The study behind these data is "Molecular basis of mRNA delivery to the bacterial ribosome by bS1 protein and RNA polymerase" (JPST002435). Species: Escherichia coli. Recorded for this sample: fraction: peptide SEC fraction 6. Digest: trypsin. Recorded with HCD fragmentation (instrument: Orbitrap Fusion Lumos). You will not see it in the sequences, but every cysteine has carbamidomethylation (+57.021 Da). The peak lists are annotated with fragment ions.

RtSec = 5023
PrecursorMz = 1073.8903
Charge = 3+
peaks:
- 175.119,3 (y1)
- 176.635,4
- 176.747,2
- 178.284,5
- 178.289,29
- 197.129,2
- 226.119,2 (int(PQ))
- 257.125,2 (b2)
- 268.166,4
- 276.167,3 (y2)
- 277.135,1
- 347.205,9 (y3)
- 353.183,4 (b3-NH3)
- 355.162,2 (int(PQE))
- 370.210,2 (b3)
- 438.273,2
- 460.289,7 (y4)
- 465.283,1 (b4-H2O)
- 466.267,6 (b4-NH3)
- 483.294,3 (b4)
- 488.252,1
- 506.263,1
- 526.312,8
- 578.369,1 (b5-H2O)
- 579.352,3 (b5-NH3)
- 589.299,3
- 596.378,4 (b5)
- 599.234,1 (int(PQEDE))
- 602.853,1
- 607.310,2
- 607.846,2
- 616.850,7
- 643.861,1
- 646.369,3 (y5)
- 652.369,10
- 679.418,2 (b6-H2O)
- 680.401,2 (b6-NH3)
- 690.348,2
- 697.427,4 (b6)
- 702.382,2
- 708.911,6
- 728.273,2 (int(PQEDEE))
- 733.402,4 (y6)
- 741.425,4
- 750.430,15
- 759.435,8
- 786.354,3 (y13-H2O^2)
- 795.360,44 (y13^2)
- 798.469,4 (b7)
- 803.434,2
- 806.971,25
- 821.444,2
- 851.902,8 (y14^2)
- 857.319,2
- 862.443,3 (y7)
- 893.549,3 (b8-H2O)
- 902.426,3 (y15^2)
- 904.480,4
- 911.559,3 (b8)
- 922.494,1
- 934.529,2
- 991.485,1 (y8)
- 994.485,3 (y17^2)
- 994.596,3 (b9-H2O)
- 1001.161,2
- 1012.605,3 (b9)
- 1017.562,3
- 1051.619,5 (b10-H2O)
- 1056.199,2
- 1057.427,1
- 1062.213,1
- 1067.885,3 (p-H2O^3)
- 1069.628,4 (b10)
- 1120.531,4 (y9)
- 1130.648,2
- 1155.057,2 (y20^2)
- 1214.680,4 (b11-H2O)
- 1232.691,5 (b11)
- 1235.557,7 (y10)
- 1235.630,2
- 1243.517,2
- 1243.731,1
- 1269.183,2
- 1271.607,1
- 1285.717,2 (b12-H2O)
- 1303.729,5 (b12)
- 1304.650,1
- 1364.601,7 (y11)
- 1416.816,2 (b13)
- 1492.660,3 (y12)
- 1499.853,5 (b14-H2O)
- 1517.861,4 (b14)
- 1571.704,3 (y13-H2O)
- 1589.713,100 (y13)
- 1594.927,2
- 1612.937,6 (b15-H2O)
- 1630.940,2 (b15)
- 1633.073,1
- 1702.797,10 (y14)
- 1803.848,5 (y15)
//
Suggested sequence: QQLLLTTLTGYALTLPQEDEEESWLATR - near certain, 99%
Molecular formula: C143H227N35O49
Theoretical neutral mass: 3218.6347 Da
Error: +4.5 ppm
Cleavages seen: 26 of 27
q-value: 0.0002
Source protein: Nuclease SbcCD subunit C (sbcC, P13458)
Species: Escherichia coli
Measured neutral mass: 3218.649 Da